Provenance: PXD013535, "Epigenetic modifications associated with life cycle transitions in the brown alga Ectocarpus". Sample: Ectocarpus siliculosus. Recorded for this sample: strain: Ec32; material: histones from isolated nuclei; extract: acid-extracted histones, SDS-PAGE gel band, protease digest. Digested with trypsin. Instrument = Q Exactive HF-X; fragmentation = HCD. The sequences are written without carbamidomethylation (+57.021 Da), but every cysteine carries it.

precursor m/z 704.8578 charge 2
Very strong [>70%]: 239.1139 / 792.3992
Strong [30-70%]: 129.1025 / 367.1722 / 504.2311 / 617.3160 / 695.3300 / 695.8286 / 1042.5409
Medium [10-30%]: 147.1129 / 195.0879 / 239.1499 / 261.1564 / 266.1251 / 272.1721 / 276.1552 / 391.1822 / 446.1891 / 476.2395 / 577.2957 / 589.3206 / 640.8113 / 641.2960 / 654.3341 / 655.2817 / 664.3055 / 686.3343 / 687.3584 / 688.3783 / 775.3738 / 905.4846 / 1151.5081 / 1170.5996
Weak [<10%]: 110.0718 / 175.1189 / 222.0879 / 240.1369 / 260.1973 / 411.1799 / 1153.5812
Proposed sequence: THQHIPYRDNK (0.99)
Modifications: none
Error: +0.2 ppm
Matched intensity: 64%
Bonds covered: 7 of 10
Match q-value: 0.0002
Protein: Casein kinase I (CK, D7FMN1)
Protein's organism: Ectocarpus siliculosus
Observed mass: 1407.701 Da
Stretches of unproven order: P6-D9
Labelled peaks: imm(H) at 110.0718, y1-H2O+ at 129.1025, y1+ at 147.1129, b2+ at 239.1139, y2+ at 261.1564, HQ internal at 266.1251, b3+ at 367.1722, a4+ at 476.2395, b4+ at 504.2311, y9-NH3++ at 577.2957, a5+ at 589.3206, b5+ at 617.3160, y10++ at 654.3341, y6-NH3+ at 775.3738, y6+ at 792.3992, y7+ at 905.4846, y8+ at 1042.5409, y9-NH3+ at 1153.5812, y9+ at 1170.5996